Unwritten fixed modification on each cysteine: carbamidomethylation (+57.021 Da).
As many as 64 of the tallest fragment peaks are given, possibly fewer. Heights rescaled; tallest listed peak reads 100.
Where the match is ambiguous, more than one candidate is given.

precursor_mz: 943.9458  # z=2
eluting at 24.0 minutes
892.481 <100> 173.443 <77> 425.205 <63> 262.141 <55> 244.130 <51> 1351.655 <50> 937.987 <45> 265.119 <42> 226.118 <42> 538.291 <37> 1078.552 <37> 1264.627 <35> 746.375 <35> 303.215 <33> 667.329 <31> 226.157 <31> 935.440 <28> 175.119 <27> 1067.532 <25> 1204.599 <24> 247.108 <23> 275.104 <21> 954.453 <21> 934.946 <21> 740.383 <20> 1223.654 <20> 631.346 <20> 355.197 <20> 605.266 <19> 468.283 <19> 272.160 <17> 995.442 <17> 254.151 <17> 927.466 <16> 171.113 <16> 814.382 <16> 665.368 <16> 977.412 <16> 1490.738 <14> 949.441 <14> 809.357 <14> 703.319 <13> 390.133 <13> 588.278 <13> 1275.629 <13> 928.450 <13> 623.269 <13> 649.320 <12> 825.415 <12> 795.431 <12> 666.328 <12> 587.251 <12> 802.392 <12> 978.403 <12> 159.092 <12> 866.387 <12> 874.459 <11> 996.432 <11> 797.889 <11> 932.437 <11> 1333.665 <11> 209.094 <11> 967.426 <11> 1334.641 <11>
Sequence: EYDKSGEWPKEIYDK (confidence 0.99)
Mods: none
Theoretical neutral mass: 1885.8734 Da
Mass error: +1.9 ppm
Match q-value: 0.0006
Protein: Acyl-CoA dehydrogenase, C-terminal domain protein (acdA, D5REL3)
Position in protein: 30-44
Neutral mass: 1885.877 Da
Interpreted peaks: {"Imm-W": 159.09, "int(PK)": 226.16, "y2-H2O": 244.13, "y2": 262.14, "a2": 265.12, "b2-H2O": 275.10, "int(PKE)": 355.20, "b3-H2O": 390.13, "y3": 425.21, "int(PKEI)": 468.28, "y4": 538.29, "b5-H2O": 605.27, "b5": 623.27, "int(PKEIY)": 631.35, "y5-H2O": 649.32, "y5": 667.33, "y12²⁺": 740.38, "int(PKEIYD)": 746.38, "y6": 795.43, "y13²⁺": 797.89, "y7-H2O": 874.46, "y7": 892.48, "p-H2O²⁺": 934.95, "p-NH3²⁺": 935.44, "b8-H2O": 977.41, "b8-NH3": 978.40, "y8": 1078.55, "y10": 1264.63, "y11-H2O": 1333.67, "y11-NH3": 1334.64, "y11": 1351.66}

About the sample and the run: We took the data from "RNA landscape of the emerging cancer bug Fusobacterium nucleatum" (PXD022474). Material from Fusobacterium nucleatum subsp. nucleatum ATCC 23726 was analysed. Recorded for this sample: strain: ATCC 23726. The sample was digested using trypsin. Acquisition details: instrument Orbitrap Fusion, fragmentation HCD.